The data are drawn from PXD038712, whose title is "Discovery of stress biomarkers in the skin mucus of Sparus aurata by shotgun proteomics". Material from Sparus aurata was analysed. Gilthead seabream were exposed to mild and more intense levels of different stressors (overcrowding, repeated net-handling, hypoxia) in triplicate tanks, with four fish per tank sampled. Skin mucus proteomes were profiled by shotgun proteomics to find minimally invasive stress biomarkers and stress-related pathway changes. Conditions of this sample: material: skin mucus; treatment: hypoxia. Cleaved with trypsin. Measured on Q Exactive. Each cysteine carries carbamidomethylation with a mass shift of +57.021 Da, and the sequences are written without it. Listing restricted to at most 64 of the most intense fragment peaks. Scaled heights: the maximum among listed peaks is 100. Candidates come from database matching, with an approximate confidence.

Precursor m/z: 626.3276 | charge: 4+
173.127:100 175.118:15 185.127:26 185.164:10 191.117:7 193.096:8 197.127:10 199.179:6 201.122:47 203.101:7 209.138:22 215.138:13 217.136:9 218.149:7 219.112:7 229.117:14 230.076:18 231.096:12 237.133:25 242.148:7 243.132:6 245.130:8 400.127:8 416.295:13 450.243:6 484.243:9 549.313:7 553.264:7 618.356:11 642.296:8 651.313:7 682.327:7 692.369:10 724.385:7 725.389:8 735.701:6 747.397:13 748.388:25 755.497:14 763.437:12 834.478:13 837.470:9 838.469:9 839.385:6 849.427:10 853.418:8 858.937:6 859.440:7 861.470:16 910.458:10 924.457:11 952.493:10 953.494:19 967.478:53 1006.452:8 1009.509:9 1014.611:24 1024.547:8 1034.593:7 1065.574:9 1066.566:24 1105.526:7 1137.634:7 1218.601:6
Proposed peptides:
1. SLVGEDNVHTALSLVGYESDLRK (0.90)
Modified residues: none | Chemical formula: C108H176N30O38 | Calculated mass: 2501.2762 Da | Share of listed intensity explained: 32% | Source protein: Structural maintenance of chromosomes protein (SMC2, A0A671YH47) | Residues: 596-618 | Observed mass: 2501.281 Da | Order not fixed by the main ion series: S1-L2, V3-V15, S19-D20, L21-K23
What each peak is:
m/z 173.127: a2
m/z 201.122: b2
m/z 416.295: y3
m/z 484.243: y8^2
m/z 553.264: b11-H2O^2
m/z 618.356: y5
m/z 747.397: y6
m/z 910.458: y7
m/z 967.478: y8
m/z 1105.526: b11-H2O
m/z 1218.601: b12-H2O